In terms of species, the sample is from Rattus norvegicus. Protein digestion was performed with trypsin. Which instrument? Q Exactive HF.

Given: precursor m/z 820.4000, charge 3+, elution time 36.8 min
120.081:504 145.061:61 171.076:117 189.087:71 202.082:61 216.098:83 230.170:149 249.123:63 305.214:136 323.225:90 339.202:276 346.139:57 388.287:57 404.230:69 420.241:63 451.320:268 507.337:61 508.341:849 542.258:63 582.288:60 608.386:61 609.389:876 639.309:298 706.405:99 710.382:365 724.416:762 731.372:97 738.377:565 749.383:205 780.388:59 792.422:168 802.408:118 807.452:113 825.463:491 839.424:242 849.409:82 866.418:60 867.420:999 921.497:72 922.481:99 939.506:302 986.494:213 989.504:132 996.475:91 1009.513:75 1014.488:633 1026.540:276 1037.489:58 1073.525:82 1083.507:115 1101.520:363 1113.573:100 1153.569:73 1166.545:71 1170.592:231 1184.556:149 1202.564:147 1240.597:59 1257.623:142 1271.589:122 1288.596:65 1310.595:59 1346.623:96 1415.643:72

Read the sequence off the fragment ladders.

The precursor ion (m/z 820.4000, charge 3+) has a neutral mass of 2458.178 Da.

We read the y series from the C-terminus, starting from water plus a proton (19.018):
y1 451.320: +432.302 = K(+304.21)
y2 508.341: +57.021 = G
y3 609.389: +101.048 = T
y4 724.416: +115.027 = D
y5 825.463: +101.047 = T
y6 939.506: +114.043 = N
y7 1026.540: +87.034 = S
y8 1113.573: +87.033 = S
y9 1170.592: +57.019 = G
y10 1257.623: +87.031 = S
Final y -> MH+: 1201.56 = a gap (residues unknown)

Take a proton (1.007) as the start and read the b series from the N-terminus:
b? 582.288: +581.281 = a gap (residues unknown)
b? 639.309: +57.021 = G
b? 738.377: +99.068 = V
b? 867.420: +129.043 = E
b? 1014.488: +147.068 = F
b? 1101.520: +87.032 = S
b? 1202.564: +101.044 = T
b? 1346.623: +144.059 = a gap, perhaps G + S

The steps fix [581.281]GVEFSTSGSSNTDTGK[+304.2071], where a mass stands for residues that they leave open.

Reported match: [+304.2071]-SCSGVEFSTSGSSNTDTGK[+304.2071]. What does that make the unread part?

581.281 Da is [+304.2071]-SCS, whose residues add up to 581.280.
The whole peptide comes to 2458.178 Da, against 2458.178 measured.

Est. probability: 0.99
Fragment assignments:
mz,ion
120.081,imm(F)
145.061,int(SG)
171.076,int(ST-H2O)
189.087,int(ST)
202.082,int(SN)
216.098,int(NT)
305.214,whole tag
404.230,y5-H2O 2+
451.320,y1
508.341,y2
582.288,b3
609.389,y3
639.309,b4
706.405,y4-H2O
710.382,a5
724.416,y4
738.377,b5
807.452,y5-H2O
825.463,y5
839.424,a6
849.409,b6-H2O
867.420,b6
921.497,y6-H2O
922.481,y6-NH3
939.506,y6
986.494,a7
996.475,b7-H2O
1009.513,y7-NH3
1014.488,b7
1026.540,y7
1073.525,a8
1083.507,b8-H2O
1101.520,b8
1113.573,y8
1153.569,y9-NH3
1170.592,y9
1184.556,b9-H2O
1202.564,b9
1240.597,y10-NH3
1257.623,y10
1271.589,b10-H2O
1346.623,b11
1415.643,b12-H2O